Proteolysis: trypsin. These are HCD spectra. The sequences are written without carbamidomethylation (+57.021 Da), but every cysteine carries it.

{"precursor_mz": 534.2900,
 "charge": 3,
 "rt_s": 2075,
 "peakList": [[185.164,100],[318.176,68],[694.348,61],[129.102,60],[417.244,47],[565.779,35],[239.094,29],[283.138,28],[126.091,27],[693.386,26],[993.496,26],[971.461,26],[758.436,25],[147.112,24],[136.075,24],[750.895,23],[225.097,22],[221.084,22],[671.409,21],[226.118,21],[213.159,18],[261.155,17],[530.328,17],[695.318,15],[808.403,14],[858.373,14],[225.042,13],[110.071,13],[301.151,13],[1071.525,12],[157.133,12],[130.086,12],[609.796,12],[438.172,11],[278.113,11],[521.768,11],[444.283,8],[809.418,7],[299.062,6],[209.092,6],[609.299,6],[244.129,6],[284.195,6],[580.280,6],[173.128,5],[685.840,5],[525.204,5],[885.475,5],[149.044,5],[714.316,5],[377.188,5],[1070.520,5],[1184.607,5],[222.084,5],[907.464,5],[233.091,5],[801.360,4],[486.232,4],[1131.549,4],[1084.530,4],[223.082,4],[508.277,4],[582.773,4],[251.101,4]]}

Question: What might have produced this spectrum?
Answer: (+43.01)-VLKSHGQDYLVGNK
How sure: good, 90%

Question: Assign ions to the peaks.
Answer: imm. H at 110.071 | y1-H2O at 129.102 | y1-NH3 at 130.086 | imm. Y at 136.075 | y1 at 147.112 | y2-NH3 at 244.129 | y2 at 261.155 | y3-NH3 at 301.151 | y3 at 318.176 | y4 at 417.244 | internal HGQD at 438.172 | y5 at 530.328 | y10++ at 565.779 | y11++ at 609.299 | y6 at 693.386 | y9 at 993.496 | b9 at 1071.525 | b10 at 1184.607

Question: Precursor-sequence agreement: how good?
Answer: With a calculated m/z of 534.2862, the error comes to +7.0 ppm.

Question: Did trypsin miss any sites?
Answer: Missed sites: 1, after K3.